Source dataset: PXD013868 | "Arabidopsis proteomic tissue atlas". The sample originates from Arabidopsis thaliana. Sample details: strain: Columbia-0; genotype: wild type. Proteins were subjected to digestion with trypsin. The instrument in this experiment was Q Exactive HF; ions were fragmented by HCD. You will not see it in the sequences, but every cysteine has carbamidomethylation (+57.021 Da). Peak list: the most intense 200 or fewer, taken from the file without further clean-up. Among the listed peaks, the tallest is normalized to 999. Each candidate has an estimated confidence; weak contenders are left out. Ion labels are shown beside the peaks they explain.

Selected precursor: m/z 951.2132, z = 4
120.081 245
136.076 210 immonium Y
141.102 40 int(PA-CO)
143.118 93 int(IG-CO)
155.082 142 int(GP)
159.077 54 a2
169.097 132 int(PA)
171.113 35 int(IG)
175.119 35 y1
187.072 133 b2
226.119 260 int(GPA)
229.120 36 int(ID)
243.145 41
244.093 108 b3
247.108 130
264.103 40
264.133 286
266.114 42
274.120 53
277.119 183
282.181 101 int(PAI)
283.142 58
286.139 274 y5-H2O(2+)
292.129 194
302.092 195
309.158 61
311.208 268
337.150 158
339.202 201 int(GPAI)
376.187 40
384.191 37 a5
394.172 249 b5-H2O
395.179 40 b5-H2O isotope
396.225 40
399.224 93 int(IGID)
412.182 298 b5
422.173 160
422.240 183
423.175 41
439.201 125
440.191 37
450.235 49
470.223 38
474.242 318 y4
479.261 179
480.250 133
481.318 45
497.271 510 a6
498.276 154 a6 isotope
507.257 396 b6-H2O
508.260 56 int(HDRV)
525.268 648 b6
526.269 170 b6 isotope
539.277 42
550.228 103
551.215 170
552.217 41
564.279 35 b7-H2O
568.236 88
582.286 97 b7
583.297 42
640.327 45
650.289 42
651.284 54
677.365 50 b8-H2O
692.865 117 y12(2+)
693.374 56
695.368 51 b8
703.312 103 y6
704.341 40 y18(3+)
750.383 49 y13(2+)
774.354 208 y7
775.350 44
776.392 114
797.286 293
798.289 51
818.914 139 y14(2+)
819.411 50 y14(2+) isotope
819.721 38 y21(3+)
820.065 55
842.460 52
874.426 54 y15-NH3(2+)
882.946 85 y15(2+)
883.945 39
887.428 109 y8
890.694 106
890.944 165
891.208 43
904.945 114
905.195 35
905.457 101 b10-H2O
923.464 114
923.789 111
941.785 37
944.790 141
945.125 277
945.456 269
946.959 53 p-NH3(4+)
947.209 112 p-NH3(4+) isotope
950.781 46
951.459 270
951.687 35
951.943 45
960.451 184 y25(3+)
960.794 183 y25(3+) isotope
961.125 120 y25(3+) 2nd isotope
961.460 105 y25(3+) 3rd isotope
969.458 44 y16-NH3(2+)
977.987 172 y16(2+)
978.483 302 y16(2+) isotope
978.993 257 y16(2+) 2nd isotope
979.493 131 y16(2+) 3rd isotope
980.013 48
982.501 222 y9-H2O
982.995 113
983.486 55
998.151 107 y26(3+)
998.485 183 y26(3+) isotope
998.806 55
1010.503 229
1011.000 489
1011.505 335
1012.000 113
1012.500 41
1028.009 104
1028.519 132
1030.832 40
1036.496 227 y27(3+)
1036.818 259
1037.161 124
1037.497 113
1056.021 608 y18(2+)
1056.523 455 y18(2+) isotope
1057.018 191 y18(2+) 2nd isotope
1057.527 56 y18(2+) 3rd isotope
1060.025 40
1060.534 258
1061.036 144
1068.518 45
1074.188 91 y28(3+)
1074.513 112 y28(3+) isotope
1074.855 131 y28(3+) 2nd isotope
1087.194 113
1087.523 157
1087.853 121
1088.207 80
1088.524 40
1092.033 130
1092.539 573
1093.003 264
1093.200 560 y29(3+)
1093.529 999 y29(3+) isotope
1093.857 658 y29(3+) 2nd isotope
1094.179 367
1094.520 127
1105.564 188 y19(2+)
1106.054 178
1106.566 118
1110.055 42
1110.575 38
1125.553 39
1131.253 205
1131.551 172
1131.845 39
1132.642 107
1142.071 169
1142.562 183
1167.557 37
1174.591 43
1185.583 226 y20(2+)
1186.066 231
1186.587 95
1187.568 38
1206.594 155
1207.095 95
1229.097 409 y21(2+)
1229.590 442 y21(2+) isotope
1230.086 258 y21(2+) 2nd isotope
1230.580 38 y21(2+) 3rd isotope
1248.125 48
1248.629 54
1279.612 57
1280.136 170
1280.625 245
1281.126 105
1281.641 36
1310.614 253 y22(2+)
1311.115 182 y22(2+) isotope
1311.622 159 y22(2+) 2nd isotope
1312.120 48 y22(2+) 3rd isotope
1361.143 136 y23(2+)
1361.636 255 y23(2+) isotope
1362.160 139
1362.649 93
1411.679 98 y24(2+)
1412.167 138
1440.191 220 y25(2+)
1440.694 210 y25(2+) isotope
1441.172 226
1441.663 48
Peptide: GEGPAIGIDLGTTYSCVGVW[+3.9949]QHDRVEIIANDQGNR
ID confidence: 90%
PTMs: oxidation to kynurenine on W20
Elemental formula: C161H253N49O56S
Calculated monoisotopic mass: 3800.8176 Da
Intensity explained: 52%
Bonds covered: 25 of 34
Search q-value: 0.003
Observed mass: 3800.824 Da